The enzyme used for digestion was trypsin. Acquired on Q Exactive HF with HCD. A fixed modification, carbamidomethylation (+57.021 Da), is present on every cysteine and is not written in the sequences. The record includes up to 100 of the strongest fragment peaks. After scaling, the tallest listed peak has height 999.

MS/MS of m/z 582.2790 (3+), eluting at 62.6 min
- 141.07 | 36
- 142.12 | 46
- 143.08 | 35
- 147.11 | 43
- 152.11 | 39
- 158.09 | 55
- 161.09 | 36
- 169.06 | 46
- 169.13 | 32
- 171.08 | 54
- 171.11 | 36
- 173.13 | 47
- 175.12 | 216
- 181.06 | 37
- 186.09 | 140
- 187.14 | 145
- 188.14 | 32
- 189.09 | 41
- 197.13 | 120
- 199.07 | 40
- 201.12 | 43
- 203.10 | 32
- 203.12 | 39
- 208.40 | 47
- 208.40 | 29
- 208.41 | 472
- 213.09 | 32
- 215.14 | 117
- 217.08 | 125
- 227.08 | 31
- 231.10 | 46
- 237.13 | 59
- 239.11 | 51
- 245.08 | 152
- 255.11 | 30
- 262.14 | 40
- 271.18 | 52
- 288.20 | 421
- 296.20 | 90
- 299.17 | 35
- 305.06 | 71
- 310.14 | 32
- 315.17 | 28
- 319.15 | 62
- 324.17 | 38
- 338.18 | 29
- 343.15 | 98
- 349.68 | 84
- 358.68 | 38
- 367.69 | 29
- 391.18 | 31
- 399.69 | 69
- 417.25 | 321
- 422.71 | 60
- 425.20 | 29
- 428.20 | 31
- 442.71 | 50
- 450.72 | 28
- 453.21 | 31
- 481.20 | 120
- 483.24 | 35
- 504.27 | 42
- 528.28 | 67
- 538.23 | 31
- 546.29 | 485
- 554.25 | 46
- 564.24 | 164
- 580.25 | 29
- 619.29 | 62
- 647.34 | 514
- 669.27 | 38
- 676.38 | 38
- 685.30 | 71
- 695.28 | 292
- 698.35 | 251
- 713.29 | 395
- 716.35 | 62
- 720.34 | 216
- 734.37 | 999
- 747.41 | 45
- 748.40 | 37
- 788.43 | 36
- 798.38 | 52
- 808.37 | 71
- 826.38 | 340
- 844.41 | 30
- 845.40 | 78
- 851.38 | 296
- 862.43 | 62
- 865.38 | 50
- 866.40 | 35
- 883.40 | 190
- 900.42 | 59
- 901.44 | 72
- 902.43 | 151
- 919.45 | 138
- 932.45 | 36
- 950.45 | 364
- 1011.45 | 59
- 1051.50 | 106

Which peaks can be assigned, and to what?
y6 = 734.37 | y5 = 647.34 | y4 = 546.29 | y2 = 288.20 | b6 = 713.29 | b7 = 826.38 | y3 = 417.25 | b6-H2O = 695.28 | y1 = 175.12 | b8 = 883.40 | b5-H2O = 564.24 | b2 = 245.08 | y8-NH3 = 902.43 | int GQ = 186.09 | y8 = 919.45 | a2 = 217.08 | b4 = 481.20 | y7-NH3 = 845.40 | y8-H2O = 901.44 | b7-H2O = 808.37 | a6 = 685.30 | y4-H2O = 528.28 | y6-H2O = 716.35 | y7 = 862.43 | y7-H2O(2+) = 422.71 | b9 = 1011.45 | int VH = 237.13 | y1-NH3 = 158.09 | int ST-H2O = 171.08 | y2-NH3 = 271.18 | a7 = 798.38 | int HT = 239.11 | b8-H2O = 865.38 | int TE = 231.10 | int ST = 189.09 | y5(2+) = 324.17 | y6-H2O(2+) = 358.68 | int ST-CO = 161.09 | int LG = 171.11 | int LGQ = 299.17 | int HTML = 483.24 | int TE-H2O = 213.09 | int TE-CO = 203.10 | a4 = 453.21 | y7-H2O = 844.41 | int VHT = 338.18 | y6(2+) = 367.69 | y5-H2O(2+) = 315.17

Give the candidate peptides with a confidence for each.
#1 N[Deamidated]EVHTMLGQSTEEIR	99%

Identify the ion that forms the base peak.
Peak at m/z 734.37, assigned y6: the last 6 residues (STEEIR), charge 1+.